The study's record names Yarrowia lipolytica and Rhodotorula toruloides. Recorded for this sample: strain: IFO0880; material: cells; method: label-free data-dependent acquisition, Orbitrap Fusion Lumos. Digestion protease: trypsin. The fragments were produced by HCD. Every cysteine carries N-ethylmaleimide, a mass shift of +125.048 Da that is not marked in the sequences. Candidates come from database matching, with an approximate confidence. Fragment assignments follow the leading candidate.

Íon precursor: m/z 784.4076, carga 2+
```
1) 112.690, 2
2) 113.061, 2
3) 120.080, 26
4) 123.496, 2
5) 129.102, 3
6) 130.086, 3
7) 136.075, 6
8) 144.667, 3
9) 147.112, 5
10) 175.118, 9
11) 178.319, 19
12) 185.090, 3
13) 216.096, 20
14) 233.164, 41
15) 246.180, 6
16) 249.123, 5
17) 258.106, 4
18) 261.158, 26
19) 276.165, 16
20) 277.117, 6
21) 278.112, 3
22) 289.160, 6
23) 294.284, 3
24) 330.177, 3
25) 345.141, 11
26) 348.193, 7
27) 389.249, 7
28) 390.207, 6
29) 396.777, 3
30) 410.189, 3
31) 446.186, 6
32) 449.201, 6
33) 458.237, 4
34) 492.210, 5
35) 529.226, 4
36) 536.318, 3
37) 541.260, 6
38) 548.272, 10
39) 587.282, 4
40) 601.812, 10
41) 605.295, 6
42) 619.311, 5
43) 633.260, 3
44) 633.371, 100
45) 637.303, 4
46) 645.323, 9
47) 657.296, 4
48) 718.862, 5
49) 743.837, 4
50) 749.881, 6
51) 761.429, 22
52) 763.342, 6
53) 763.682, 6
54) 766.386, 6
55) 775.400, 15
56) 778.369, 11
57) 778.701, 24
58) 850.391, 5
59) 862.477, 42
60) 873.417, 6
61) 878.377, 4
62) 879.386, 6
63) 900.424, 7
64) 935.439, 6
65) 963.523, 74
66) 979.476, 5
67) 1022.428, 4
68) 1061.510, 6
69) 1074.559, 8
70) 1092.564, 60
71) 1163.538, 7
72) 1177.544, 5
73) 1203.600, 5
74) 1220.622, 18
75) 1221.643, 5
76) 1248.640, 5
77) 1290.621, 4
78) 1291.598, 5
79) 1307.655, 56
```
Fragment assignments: y1 +R at 175.118, y2 +T at 276.165, y3 +L at 389.249, y4 +F at 536.318, y5 +P at 633.371, y6 +Q at 761.429, y7 +T at 862.477, y8 +T at 963.523, y9 +E at 1092.564, y10 +Q at 1220.622, y11 +S at 1307.655, b2 +LF at 261.158, b3 +S at 348.193, b5 +QE at 605.295, b8 +TTQ at 935.439, y9-H2O at 1074.559, y10-NH3 at 1203.600, y10-H2O²⁺ at 601.812, y11-NH3 at 1290.621, y11-H2O²⁺ at 645.323, y12-H2O²⁺ at 718.862, b3-H2O at 330.177, b4-H2O at 458.237, b5-H2O at 587.282, a2 at 233.164, precursor-H2O²⁺ at 775.400, SQ internal at 216.096, QE internal at 258.106, SQE internal at 345.141, SQET internal at 446.186, FSQE internal at 492.210, Imm-F at 120.080
Peptide call: LFSQETTQPFLTR
Assignment confidence: very strong
Runners-up: -
Mods: none
Elemental formula: C71H110N18O22
Mass error: -2.3 ppm
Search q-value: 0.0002
Observed mass: 1566.801 Da